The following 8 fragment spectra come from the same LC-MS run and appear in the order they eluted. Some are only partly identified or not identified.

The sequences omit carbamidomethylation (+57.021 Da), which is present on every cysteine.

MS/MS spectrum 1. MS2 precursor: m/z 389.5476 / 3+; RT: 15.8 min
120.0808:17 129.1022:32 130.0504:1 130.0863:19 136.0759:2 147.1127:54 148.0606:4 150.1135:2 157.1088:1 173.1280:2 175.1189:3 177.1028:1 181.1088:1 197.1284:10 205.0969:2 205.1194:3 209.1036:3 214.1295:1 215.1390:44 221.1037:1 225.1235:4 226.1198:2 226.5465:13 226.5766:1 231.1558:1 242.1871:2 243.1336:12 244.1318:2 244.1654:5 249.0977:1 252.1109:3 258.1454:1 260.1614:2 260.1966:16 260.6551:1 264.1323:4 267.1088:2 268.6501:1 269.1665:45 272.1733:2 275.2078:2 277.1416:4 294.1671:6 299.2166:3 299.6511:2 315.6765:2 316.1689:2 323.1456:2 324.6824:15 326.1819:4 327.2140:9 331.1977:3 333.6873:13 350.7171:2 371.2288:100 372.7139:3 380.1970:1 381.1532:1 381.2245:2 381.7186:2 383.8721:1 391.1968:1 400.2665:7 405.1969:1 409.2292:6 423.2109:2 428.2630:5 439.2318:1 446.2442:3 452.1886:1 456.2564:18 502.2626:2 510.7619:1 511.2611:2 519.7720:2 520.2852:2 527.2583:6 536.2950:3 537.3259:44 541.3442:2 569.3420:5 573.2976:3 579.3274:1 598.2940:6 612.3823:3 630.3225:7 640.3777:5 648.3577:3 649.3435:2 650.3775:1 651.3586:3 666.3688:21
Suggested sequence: RGIEIAHNEK (prob. 99%)
Modifications: none
Precursor error: +0.5 ppm
Neutral mass: 1165.621 Da
Labelled peaks: 147.1127 y1; 129.1022 y1-H2O; 130.0863 y1-NH3; 456.2564 b4; 327.2140 b3; 527.2583 y4; 598.2940 y5; 569.3420 b5; 640.3777 b6; 428.2630 a4; 264.1323 y4++; 299.2166 a3; 446.2442 b8++; 612.3823 a6; 299.6511 y5++; 541.3442 a5; 323.1456 internal AHN; 452.1886 internal AHNE; 258.1454 y2-H2O; 214.1295 b2; 381.1532 internal HNE; 510.7619 b9++; 383.8721 parent-NH3+++; 439.2318 b4-NH3

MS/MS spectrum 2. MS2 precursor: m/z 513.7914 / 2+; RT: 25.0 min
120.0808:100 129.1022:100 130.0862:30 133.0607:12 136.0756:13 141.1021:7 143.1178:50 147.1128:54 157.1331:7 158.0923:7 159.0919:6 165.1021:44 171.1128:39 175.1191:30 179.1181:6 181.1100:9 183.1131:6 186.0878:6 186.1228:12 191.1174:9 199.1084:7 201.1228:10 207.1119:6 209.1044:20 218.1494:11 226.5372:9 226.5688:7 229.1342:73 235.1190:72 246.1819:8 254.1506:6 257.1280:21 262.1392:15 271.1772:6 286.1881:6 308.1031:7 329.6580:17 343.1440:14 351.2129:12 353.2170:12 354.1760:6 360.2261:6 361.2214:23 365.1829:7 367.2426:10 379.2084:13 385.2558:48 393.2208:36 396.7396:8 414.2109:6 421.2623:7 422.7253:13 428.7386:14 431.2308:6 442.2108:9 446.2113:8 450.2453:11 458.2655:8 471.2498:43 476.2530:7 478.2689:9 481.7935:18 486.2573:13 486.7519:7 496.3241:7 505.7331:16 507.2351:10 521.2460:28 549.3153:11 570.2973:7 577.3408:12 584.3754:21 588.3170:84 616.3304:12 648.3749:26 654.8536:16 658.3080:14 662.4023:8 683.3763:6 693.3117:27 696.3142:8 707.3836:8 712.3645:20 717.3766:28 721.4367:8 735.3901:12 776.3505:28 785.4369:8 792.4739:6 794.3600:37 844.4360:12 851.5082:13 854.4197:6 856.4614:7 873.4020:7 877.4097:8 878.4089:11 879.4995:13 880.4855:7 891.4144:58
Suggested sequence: GLAHAVLM[+15.9949]AK (prob. 99%)
Modifications: oxidation on M8
Precursor error: -0.9 ppm
Neutral mass: 1025.568 Da
Labelled peaks: 129.1022 y1-H2O; 147.1128 y1; 143.1178 a2; 171.1128 b2; 393.2208 y7++; 130.0862 y1-NH3; 648.3749 y6; 361.2214 y7-CH4SO++; 584.3754 y6-CH4SO; 481.7935 parent-CH4SO++; 428.7386 y8++; 379.2084 b4; 351.2129 a4; 577.3408 y5; 450.2453 b5; 549.3153 b6; 218.1494 y2; 201.1228 y2-NH3; 478.2689 y4; 785.4369 y7; 396.7396 y8-CH4SO++; 721.4367 y7-CH4SO; 662.4023 b7; 856.4614 y8; 365.1829 y3; 792.4739 y8-CH4SO
Likely also present: HPTWSMGGR [z=2] - 175.1191 y1; 235.1190 b2; 507.2351 y5; 693.3117 y6; 794.3600 y7; 891.4144 y8

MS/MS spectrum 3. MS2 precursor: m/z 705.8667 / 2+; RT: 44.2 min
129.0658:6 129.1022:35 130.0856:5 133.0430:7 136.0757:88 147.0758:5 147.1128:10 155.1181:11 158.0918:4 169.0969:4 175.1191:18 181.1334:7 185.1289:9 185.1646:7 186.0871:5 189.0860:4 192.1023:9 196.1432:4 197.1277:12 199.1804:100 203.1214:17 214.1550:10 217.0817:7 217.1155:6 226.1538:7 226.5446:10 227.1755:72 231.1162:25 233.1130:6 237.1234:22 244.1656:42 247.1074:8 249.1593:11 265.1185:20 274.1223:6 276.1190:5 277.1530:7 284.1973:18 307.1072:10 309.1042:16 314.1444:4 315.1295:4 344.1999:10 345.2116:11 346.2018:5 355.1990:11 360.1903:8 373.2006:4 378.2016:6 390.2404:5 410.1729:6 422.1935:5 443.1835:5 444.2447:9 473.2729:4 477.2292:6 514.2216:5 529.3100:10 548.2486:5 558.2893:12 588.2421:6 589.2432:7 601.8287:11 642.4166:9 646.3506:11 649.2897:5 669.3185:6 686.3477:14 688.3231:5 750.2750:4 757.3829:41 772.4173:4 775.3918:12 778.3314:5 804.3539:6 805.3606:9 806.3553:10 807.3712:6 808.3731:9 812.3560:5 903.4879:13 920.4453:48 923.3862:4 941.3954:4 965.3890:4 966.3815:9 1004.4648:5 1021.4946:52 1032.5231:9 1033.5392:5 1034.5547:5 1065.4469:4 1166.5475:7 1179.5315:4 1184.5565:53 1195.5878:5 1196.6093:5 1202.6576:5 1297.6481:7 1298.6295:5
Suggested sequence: ILYTYAQNAEPK (prob. 99%)
Modifications: none
Precursor error: -0.2 ppm
Neutral mass: 1409.719 Da
Labelled peaks: 199.1804 a2; 136.0757 imm Y; 227.1755 b2; 1184.5565 y10; 1021.4946 y9; 920.4453 y8; 244.1656 y2; 757.3829 y7; 129.1022 y1-H2O; 237.1234 internal YT-CO; 265.1185 internal YT; 686.3477 y6; 558.2893 y5; 249.1593 internal LY-CO; 355.1990 y3-H2O; 147.1128 y1; 444.2447 y4; 360.1903 internal LYT-H2O; 247.1074 internal YT-H2O; 1297.6481 y11; 226.1538 y2-H2O; 1166.5475 y10-H2O; 277.1530 internal LY; 378.2016 internal LYT; 669.3185 y6-NH3; 186.0871 internal NA; 390.2404 b3; 1004.4648 y9-NH3; 130.0856 y1-NH3; 473.2729 b4-H2O; 315.1295 internal NAE; 314.1444 internal AQN; 158.0918 internal NA-CO

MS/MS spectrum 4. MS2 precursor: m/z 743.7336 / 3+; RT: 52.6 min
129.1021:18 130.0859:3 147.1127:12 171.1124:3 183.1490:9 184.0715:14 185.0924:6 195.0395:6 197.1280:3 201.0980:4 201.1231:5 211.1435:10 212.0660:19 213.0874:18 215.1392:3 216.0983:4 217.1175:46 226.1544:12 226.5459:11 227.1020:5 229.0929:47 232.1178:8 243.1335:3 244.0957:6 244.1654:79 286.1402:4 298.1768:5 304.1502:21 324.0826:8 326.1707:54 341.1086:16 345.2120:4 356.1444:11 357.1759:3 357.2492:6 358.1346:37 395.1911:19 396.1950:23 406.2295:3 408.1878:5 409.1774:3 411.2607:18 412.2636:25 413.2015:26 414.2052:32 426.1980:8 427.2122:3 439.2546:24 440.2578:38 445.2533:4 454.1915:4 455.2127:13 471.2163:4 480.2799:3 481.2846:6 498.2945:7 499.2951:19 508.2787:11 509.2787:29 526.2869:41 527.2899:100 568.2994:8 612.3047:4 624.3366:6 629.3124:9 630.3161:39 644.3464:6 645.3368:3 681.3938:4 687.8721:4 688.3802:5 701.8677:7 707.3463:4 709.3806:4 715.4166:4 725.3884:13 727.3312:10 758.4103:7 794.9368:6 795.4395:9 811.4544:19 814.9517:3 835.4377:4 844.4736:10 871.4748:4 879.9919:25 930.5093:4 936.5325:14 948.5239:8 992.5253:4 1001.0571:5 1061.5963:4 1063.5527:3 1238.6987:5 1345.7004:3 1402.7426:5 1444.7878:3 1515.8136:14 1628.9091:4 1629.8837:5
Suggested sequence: NNEIAVVNHGEKIPEEVIPK (prob. 99%)
Modifications: none
Precursor error: -0.5 ppm
Neutral mass: 2228.179 Da
Labelled peaks: 244.1654 y2; 229.0929 b2; 358.1346 b3; 879.9919 y16++; 439.2546 internal EVIP; 212.0660 b2-NH3; 811.4544 y7; 129.1021 y1-H2O; 341.1086 b3-NH3; 936.5325 y17++; 455.2127 internal PEEV; 226.1544 y2-H2O; 147.1127 y1; 356.1444 internal PEE; 844.4736 y15++; 795.4395 y14++ 13C; 568.2994 internal PEEVI; 357.2492 y3; 794.9368 y14++; 688.3802 y12++; 1238.6987 y11; 1001.0571 y18++; 471.2163 b4; 201.0980 a2; 454.1915 b4-NH3; 871.4748 y16-NH3++; 406.2295 y7++; 357.1759 internal NEI; 130.0859 y1-NH3

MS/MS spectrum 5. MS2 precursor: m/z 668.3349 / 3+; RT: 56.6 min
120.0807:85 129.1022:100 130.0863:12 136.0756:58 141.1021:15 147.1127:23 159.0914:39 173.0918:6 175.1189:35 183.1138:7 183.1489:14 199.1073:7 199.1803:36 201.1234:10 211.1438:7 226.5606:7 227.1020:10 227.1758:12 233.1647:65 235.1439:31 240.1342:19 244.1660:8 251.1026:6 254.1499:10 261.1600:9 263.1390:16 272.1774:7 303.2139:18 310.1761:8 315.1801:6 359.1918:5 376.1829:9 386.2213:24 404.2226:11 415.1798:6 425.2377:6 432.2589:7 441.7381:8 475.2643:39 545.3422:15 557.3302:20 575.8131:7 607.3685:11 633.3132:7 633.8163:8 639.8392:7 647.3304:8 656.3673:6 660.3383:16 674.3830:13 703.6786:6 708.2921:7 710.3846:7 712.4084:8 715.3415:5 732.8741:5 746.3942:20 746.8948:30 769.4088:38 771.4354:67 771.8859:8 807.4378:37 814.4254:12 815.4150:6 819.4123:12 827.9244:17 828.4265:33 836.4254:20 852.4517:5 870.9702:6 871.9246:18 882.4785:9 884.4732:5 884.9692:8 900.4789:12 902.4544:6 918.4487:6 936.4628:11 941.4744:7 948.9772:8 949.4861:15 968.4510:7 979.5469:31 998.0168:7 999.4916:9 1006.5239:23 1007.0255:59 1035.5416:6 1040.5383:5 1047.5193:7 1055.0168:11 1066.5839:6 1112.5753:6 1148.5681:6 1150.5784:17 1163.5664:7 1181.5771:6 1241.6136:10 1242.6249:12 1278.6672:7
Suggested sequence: FIDYWKDVEPSKNAYK (prob. 99%)
Modifications: none
Precursor error: -0.4 ppm
Neutral mass: 2001.983 Da
Labelled peaks: 129.1022 y1-H2O; 120.0807 imm F; 233.1647 a2; 136.0756 imm Y; 159.0914 imm W; 807.4378 y7; 147.1127 y1; 871.9246 y14++; 1150.5784 y10; 130.0863 y1-NH3; 404.2226 y7++; 261.1600 b2; 376.1829 b3; 310.1761 y2; 639.8392 y11++; 1278.6672 y11; 710.3846 y6; 968.4510 b7; 1035.5416 y9; 732.8741 y12++

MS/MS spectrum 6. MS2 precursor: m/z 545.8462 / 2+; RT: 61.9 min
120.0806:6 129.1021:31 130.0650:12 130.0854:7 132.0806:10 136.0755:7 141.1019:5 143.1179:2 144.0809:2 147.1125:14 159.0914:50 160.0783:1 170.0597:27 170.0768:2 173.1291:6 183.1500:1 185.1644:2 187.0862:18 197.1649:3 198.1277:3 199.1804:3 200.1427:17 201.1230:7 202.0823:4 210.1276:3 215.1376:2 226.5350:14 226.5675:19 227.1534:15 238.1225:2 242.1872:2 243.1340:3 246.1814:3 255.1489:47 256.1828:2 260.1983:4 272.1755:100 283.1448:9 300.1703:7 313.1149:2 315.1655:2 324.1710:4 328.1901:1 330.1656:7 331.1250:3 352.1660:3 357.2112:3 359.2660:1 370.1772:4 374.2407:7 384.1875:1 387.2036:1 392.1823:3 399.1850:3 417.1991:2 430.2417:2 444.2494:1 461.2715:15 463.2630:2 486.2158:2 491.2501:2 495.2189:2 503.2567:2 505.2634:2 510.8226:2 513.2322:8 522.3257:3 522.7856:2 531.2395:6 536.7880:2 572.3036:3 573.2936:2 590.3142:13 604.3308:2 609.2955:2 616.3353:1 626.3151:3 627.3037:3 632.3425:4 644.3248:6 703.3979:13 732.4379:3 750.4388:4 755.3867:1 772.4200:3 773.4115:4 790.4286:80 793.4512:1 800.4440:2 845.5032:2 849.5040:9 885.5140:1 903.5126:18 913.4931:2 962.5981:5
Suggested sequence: KLVLDYLVK (prob. 90%)
Modifications: none
Precursor error: -1.8 ppm
Neutral mass: 1089.678 Da
Labelled peaks: 129.1021 y1-H2O; 147.1125 y1; 849.5040 y7; 130.0854 y1-NH3; 136.0755 imm Y; 962.5981 y8; 750.4388 y6; 246.1814 y2; 522.3257 y4; 732.4379 b6; 242.1872 b2; 845.5032 b7; 359.2660 y3
Likely also present: WISLESNIK [z=2] - 260.1983 y2; 300.1703 b2; 374.2407 y3; 387.2036 b3; 461.2715 y4; 590.3142 y5; 703.3979 y6; 790.4286 y7; 903.5126 y8

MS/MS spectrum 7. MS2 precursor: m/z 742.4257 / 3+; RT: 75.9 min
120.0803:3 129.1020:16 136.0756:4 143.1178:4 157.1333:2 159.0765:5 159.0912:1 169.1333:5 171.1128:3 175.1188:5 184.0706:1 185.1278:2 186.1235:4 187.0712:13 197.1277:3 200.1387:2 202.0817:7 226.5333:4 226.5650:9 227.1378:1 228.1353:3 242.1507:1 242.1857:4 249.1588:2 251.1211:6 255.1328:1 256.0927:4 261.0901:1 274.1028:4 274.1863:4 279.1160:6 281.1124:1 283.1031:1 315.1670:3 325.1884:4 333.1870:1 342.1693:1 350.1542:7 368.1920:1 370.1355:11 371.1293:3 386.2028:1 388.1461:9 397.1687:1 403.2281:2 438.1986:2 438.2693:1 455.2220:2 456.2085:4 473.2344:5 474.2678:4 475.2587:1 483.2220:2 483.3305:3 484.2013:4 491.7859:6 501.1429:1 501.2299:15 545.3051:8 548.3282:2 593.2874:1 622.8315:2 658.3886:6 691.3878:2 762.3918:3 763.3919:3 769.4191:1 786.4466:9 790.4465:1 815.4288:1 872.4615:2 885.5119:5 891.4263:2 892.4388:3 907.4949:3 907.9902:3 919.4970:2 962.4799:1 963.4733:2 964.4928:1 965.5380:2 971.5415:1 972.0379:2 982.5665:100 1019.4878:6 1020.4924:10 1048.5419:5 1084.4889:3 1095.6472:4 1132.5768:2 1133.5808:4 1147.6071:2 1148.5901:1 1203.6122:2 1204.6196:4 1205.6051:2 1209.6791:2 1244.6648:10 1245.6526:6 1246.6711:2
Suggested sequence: AVLKAIAEGKPVEEVQQLFR (prob. 45%); AVLKALAEGKPVEEVQQLFR (prob. 45%)
Neutral mass: 2224.255 Da
Labelled peaks, taking the likeliest candidate: 1244.6648 y10; 175.1188 y1; 1048.5419 y8; 143.1178 a2; 907.9902 y16++ 13C; 171.1128 b2; 907.4949 y16++; 483.3305 b5; 120.0803 imm F; 691.3878 y5; 1147.6071 y9; 919.4970 y7; 622.8315 y10++; 972.0379 y17++ 13C; 815.4288 y14++; 971.5415 y17++; 790.4465 y6

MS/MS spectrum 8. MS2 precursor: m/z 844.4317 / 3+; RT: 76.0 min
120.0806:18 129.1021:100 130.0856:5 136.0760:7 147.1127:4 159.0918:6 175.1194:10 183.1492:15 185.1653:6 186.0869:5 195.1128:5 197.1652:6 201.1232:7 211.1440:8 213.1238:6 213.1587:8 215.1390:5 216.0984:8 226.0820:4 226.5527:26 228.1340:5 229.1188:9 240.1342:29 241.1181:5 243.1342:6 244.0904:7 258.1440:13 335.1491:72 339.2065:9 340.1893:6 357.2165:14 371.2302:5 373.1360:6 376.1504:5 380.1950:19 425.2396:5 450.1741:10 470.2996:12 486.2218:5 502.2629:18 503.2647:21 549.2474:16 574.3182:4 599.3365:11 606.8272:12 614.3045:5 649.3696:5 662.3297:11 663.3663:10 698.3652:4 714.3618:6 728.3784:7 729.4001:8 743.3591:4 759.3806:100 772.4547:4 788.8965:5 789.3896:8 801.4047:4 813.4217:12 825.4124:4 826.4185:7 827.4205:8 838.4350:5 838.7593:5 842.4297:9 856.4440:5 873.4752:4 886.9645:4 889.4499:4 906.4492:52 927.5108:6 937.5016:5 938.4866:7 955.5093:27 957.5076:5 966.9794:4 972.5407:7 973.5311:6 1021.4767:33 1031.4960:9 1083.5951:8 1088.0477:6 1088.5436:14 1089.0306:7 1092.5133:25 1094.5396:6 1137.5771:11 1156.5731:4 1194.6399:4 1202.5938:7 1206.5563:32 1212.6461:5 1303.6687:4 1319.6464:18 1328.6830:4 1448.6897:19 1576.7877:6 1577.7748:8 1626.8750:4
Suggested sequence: KEVIEENLKELNADFPIVDCR (prob. 99%)
Modifications: only the fixed ones
Precursor error: -0.2 ppm
Neutral mass: 2530.273 Da
Labelled peaks: 759.3806 y6; 335.1491 y2; 906.4492 y7; 1021.4767 y8; 1206.5563 y10; 240.1342 b2-H2O; 955.5093 b8; 1092.5133 y9; 380.1950 y6++; 1448.6897 y12; 1319.6464 y11; 120.0806 imm F; 549.2474 y4; 183.1492 internal PI-CO; 357.2165 b3; 1088.5436 y18++ 13C; 258.1440 b2; 813.4217 b14++; 470.2996 b4; 606.8272 b10++; 599.3365 b5; 662.3297 y5; 1137.5771 y19++; 663.3663 b11++; 175.1194 y1; 450.1741 y3; 1031.4960 y17++; 339.2065 b3-H2O; 842.4297 b7; 229.1188 internal EV; 1083.5951 b9; 211.1440 internal PI; 213.1587 internal VI; 216.0984 internal EN-CO; 728.3784 b6; 938.4866 b8-NH3; 244.0904 internal EN; 201.1232 internal EV-CO; 1088.0477 y18++; 185.1653 internal VI-CO; 1576.7877 y13; 340.1893 b3-NH3; 243.1342 internal IE; 373.1360 internal EEN; 927.5108 a8; 1212.6461 b10; 486.2218 internal IEEN; 788.8965 y13++; 215.1390 internal IE-CO; 425.2396 internal PIVD; 838.7593 parent-NH3+++; 937.5016 b8-H2O; 838.4350 parent-H2O+++; 241.1181 b2-NH3; 228.1340 internal NL; 186.0869 internal NA; 371.2302 internal LKE; 886.9645 b15++; 226.0820 internal EN-H2O; 1194.6399 b10-H2O; 825.4124 b7-NH3; 966.9794 y16++

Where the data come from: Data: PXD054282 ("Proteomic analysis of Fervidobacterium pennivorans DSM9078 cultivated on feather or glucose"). The sample was taken from Fervidobacterium pennivorans DSM 9078. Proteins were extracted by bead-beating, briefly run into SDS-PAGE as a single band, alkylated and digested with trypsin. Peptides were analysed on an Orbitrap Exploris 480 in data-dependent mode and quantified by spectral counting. Recorded for this sample: strain: DSM 9078; genome: CP003260. The protein sample was treated with trypsin for digestion. Data were collected on Orbitrap Exploris 480.